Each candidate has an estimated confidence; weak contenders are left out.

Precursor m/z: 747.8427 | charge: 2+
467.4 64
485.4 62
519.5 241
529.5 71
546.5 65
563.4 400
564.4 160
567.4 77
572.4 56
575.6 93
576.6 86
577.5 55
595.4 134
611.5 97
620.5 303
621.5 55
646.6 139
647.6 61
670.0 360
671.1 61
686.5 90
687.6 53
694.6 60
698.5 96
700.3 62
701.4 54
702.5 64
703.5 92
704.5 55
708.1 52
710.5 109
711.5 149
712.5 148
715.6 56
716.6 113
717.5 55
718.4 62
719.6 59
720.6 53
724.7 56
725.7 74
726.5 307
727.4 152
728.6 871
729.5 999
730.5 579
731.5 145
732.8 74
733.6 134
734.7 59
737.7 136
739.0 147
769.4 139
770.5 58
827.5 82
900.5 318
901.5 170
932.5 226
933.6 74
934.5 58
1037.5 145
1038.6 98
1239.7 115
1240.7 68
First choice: GVVSDHC(pam)YPFSGR - very likely
Mods: propionamide on C7; Formula: C65H95N19O20S; Monoisotopic mass: 1493.6721 Da; Precursor error: -0.9 ppm; Cleavages seen: 6 of 12; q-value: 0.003; Species: Homo sapiens; Observed mass: 1493.671 Da
Annotated peaks: 563.4: y(5) | 726.5: y(6) +Y | 900.5: y(7) +C(pam) | 1037.5: y(8) +H | 519.5: y(8)²⁺ | 1239.7: y(10) +SD | 620.5: y(10)²⁺ | 670.0: y(11)²⁺ +V | 595.4: b(6) | 769.4: b(7) +C(pam) | 932.5: b(8) +Y | 611.5: y(10)-H2O²⁺ | 710.5: y(12)-H2O²⁺ | 567.4: a(6) | 739.0: p-H2O²⁺ | 564.4: y(5) isotope | 727.4: y(6) isotope | 770.5: b(7) isotope | 901.5: y(7) isotope | 933.6: b(8) isotope | 1038.6: y(8) isotope | 1240.7: y(10) isotope

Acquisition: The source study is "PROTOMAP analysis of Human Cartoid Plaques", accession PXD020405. The sample comes from Homo sapiens. Recorded for this sample: material: carotid atherosclerotic plaque tissue; clinical group: carotid atherosclerosis; method: SDS-PAGE in-gel tryptic digest, label-free LC-MS/MS; fraction: gel band 11. Proteins were proteolysed with trypsin. Fragmentation method: CID. The fragment scans are low resolution (about ±0.5 m/z).